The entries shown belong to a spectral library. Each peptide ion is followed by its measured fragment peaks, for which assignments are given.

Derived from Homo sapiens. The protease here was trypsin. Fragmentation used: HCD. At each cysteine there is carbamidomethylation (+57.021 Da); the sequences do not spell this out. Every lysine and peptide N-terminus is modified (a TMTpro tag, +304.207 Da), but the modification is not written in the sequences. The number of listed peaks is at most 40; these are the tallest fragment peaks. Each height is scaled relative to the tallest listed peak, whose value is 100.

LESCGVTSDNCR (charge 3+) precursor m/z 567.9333
136.08	6	?
139.05	6	?
158.09	12	y1-NH3
167.08	8	?
175.12	42	y1
181.06	6	?
227.84	24	?
230.17	10	?
253.09	6	?
272.17	6	?
274.17	6	?
305.21	32	intact tag
318.12	9	y2-NH3
323.22	11	?
335.15	6	y2
343.20	14	?
388.29	16	?
390.30	9	a1
404.19	8	?
418.30	53	b1
432.16	8	y3-NH3
449.19	40	y3
451.32	20	?
513.96	6	?
519.34	7	a2
547.34	51	b2
548.37	18	?
564.22	26	y4
616.36	14	b3-H2O
634.37	20	b3
645.39	7	?
651.25	52	y5
734.28	7	y6-H2O
752.30	100	y6
766.41	11	a4
794.40	20	b4
851.37	10	y7
851.42	64	b5
908.39	22	y8
950.49	7	b6
Match confidence: 99%